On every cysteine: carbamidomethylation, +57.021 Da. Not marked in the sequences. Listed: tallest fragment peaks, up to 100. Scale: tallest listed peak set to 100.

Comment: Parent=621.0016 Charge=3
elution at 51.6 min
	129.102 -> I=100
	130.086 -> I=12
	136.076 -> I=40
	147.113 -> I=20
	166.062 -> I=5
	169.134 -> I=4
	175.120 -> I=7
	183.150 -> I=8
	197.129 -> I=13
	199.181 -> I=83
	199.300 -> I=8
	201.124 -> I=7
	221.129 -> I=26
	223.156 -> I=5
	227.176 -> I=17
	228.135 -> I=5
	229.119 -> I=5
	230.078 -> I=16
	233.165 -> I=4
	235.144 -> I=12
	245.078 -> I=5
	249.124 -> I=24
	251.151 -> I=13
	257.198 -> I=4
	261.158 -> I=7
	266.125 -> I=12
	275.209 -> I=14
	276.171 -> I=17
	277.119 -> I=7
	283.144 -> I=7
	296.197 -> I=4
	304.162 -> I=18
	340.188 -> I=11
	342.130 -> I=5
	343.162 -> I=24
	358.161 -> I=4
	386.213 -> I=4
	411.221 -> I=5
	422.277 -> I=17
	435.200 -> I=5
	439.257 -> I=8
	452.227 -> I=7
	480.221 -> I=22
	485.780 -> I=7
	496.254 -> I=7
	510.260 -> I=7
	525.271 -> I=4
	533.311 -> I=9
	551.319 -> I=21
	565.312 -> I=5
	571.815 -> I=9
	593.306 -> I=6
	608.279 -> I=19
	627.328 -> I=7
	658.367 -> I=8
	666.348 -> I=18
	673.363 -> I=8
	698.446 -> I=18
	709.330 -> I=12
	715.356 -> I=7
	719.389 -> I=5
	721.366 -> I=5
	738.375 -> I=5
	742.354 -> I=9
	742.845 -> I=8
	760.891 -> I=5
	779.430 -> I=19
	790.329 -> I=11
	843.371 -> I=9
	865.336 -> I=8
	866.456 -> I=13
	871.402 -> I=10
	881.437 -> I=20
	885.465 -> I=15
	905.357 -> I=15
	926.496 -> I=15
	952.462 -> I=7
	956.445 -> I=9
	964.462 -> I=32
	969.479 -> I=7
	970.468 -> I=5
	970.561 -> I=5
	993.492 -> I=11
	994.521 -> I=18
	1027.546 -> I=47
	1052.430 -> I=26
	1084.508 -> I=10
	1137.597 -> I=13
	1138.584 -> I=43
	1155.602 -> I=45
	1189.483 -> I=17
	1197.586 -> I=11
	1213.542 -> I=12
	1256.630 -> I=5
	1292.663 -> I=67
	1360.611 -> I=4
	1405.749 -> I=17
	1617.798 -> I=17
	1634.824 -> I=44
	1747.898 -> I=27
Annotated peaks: 129.102: y1-H2O, 130.086: y1-NH3, 147.113: y1, 199.181: a2, 227.176: b2, 257.198: y2-H2O, 275.209: y2, 343.162: internal-IND, 358.161: internal-LDE, 422.277: y3, 480.221: internal-NDLH, 533.311: y4-H2O, 551.319: y4, 666.348: y5, 760.891: y12^2, 779.430: y6, 926.496: y7, 1027.546: y8, 1137.597: y9-H2O, 1138.584: y9-NH3, 1155.602: y9, 1292.663: y10, 1405.749: y11, 1617.798: y13-NH3, 1634.824: y13, 1747.898: y14
Rank 1: IINDLHQTFLDEFKK (99%)
Modifications: none | Chemical formula: C86H133N21O25 | Share of listed intensity explained: 49%

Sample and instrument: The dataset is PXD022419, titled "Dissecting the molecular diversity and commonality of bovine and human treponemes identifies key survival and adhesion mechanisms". Sample conditions: organism: Treponema phagedenis; material: cell pellet. Proteolysis was carried out with trypsin. For these measurements the instrument was Q Exactive.